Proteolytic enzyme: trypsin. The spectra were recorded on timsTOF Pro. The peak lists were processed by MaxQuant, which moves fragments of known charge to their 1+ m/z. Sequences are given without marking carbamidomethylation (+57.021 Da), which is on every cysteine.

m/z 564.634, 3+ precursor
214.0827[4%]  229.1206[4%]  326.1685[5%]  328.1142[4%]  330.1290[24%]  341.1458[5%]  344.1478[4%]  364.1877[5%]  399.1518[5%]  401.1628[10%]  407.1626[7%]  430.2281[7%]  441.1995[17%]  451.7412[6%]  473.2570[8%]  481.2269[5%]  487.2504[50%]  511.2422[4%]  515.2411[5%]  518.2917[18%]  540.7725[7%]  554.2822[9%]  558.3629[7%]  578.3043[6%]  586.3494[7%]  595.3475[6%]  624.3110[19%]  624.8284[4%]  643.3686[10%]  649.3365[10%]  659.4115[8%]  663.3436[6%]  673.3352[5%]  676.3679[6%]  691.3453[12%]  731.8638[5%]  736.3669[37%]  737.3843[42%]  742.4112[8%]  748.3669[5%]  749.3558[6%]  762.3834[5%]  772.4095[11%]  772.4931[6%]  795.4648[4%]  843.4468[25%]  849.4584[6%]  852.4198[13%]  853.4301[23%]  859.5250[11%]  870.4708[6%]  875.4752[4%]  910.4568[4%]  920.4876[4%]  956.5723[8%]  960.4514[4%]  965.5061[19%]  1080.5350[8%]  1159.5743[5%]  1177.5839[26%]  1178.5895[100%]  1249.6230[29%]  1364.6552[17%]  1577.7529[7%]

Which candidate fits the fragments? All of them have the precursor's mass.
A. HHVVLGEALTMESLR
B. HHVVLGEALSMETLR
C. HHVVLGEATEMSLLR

(B)
Totals of matched b and y ions: 8 for A, 10 for B and 7 for C.

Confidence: firm, 99%
Identified fragments: 451.74 [y8-H2O++], 473.26 [b4], 518.29 [y4], 586.35 [b5], 643.37 [b6], 649.34 [y5], 736.37 [y6], 772.41 [b7], 843.45 [b8], 849.46 [y7], 920.49 [y8]